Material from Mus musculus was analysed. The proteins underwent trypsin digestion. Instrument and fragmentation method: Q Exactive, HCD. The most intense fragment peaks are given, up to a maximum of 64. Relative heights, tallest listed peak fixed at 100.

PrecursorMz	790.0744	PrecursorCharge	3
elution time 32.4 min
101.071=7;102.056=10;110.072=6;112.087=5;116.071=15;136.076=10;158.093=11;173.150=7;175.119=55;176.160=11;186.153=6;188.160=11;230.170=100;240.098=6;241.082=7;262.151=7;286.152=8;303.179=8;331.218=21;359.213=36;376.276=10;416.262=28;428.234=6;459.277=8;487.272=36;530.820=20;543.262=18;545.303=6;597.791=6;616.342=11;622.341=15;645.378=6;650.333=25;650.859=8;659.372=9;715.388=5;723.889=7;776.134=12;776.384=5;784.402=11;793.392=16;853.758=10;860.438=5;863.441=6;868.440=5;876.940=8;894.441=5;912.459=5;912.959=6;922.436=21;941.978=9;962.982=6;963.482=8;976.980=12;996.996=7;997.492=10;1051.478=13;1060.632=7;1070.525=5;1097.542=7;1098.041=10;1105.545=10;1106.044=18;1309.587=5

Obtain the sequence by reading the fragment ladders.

The precursor is at m/z 790.0744, its charge is 3+, and its neutral mass is 2367.201 Da.

The y ladder begins at 19.018 (water plus a proton) and is read from the C-terminus:
y1 175.119: +156.101 = R
y2 303.179: +128.060 = Q
y3 416.262: +113.083 = L/I
y4 545.303: +129.041 = E
y5 616.342: +71.039 = A
y7 1060.632: +444.290 = a gap (could be K(+229.16) + S, in either order)
Intact peptide (MH+) less the final y ion: 1307.58 = a stretch of undetermined residues

Reading the b ions from the N-terminus, with a proton (1.007) as the start:
b1 359.213: +358.206 = E with the terminal +229.16
b2 487.272: +128.059 = Q
b3 650.333: +163.061 = Y
b4 793.392: +143.059 = E(+14.02)
b5 922.436: +129.044 = E
b6 1051.478: +129.042 = E

From b 1051.478, y 1060.632 and the neutral mass: 257.11 = a gap (could be A + W, or E + Q, in either order)

That gives [TMT6plex]-EQYE[Methyl]EE{257.11}{444.290}AELQR; these steps do not settle the rest. Leu and Ile weigh the same, so both are written L.

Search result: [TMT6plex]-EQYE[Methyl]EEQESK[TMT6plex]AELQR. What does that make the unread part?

QE weighs 257.101, for the gap of 257.11.
SK[TMT6plex] weighs 444.290, for the gap of 444.290.
Calculated mass 2367.196 Da; observed 2367.201 Da.

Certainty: strong, 90%
What each peak is:
| m/z | ion |
|---|---|
| 101.071 | imm. Q |
| 102.056 | imm. E |
| 112.087 | imm. R-NH3 |
| 136.076 | imm. Y |
| 158.093 | y1-NH3 |
| 175.119 | y1 |
| 230.170 | intact tag |
| 286.152 | y2-NH3 |
| 303.179 | y2 |
| 331.218 | a1 |
| 359.213 | b1 |
| 416.262 | y3 |
| 459.277 | a2 |
| 487.272 | b2 |
| 530.820 | y7^2+ |
| 545.303 | y4 |
| 616.342 | y5 |
| 622.341 | a3 |
| 645.378 | internal ESK[TMT6plex]A |
| 650.333 | b3 |
| 650.859 | y9-NH3^2+ |
| 659.372 | y9^2+ |
| 723.889 | y10^2+ |
| 784.402 | p-NH3^3+ |
| 793.392 | b4 |
| 876.940 | b10^2+ |
| 894.441 | a5 |
| 912.459 | b11^2+ |
| 912.959 | b11^2+ iso1 |
| 922.436 | b5 |
| 976.980 | b12^2+ |
| 996.996 | y14-NH3^2+ |
| 997.492 | y14-NH3^2+ iso1 |
| 1051.478 | b6 |
| 1060.632 | y7 |
| 1097.542 | b14^2+ |
| 1098.041 | b14^2+ iso1 |